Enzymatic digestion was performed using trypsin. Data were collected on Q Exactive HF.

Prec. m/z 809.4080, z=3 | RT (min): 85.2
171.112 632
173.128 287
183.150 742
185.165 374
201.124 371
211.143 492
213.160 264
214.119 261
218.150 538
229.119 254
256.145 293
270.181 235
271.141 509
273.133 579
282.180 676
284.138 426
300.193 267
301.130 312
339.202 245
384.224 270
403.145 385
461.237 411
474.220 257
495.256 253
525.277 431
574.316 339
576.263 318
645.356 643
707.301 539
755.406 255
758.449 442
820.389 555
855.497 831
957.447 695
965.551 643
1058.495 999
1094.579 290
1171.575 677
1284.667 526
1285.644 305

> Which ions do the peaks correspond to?
m/z 218.150: y2 +AK
m/z 461.237: y4 +EN
m/z 576.263: y5 +D
m/z 707.301: y6 +M
m/z 820.389: y7 +L
m/z 957.447: y8 +H
m/z 1058.495: y9 +T
m/z 1171.575: y10 +L
m/z 1284.667: y11 +L
m/z 171.112: b2 +IG
m/z 270.181: b3 +V
m/z 384.224: b4 +N
m/z 201.124: y2-NH3
m/z 271.141: GVN internal

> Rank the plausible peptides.
IGVNWGSLDAELLTHLMDENAK
Estimated confidence: 0.99
Alternative assignments: n/a

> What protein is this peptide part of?
4-hydroxy-3-methylbut-2-en-1-yl diphosphate synthase (flavodoxin) (ispG, N0B6I6, Hyphomicrobium denitrificans), residues 149 to 170.

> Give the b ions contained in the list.
b2, b3 and b4.

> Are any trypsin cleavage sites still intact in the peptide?
There are none.

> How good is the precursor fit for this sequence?
The computed m/z is 809.4055; the error is therefore +3.1 ppm.